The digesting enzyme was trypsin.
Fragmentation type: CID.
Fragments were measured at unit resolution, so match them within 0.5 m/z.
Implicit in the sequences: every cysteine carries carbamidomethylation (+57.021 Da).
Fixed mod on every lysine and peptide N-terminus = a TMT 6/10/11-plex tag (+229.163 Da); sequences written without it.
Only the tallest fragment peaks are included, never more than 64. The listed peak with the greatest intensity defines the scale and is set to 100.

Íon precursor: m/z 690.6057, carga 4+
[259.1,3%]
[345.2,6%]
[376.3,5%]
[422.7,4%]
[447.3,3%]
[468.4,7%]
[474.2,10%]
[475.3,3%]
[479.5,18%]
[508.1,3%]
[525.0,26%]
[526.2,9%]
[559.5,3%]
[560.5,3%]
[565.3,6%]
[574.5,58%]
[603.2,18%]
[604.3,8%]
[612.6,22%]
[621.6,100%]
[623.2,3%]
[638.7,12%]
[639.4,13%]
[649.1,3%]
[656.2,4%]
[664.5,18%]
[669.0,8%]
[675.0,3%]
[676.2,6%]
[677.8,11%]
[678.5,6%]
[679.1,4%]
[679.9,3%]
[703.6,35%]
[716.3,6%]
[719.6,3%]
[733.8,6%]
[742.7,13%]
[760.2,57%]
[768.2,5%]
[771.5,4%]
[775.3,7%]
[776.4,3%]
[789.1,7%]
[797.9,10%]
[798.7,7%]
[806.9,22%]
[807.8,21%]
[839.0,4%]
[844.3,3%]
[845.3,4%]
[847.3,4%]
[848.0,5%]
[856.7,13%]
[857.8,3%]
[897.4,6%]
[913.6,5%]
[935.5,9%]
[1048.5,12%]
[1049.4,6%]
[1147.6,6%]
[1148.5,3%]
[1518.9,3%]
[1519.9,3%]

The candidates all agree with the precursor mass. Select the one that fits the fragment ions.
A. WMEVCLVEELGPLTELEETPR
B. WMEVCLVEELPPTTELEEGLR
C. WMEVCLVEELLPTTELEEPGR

B, sequence WMEVCLVEELPPTTELEEGLR. Matched b and y fragment ions: 11 for A, 16 for B and 11 for C.

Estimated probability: 99%
Annotated peaks: 345.2 y3; 474.2 y4; 475.3 y4 iso1; 574.5 b7++; 603.2 y5; 604.3 y5 iso1; 612.6 y11-H2O++ or y11-NH3++; 621.6 y11++; 638.7 b8++; 669.0 y12-H2O++; 676.2 b3; 677.8 y12++; 703.6 b9++; 716.3 y6; 742.7 y13++; 760.2 b10++; 775.3 b4; 776.4 b4 iso1; 797.9 y14-H2O++; 806.9 y14++; 845.3 y7; 856.7 y15++; 935.5 b5; 1048.5 b6; 1049.4 b6 iso1; 1147.6 b7; 1148.5 b7 iso1; 1518.9 b10; 1519.9 b10 iso1